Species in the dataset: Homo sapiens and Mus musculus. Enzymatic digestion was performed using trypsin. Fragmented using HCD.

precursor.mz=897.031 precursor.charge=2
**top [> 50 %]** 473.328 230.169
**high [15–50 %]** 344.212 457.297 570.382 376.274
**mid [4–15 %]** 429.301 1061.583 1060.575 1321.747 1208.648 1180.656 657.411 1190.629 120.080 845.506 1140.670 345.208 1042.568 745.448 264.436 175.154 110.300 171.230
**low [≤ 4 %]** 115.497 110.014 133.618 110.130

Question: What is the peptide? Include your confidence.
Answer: [TMT6plex]-NLLSSTQSFIPK[TMT6plex] (firm, 99%)

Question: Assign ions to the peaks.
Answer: {"imm. F": 120.080, "cleaved tag": 230.169, "b1": 344.212, "y1": 376.274, "a2": 429.301, "b2": 457.297, "y2": 473.328, "b3": 570.382, "b4": 657.411, "b8-H2O": 1042.568, "b8": 1060.575, "b8 isotope": 1061.583, "b9-NH3": 1190.629}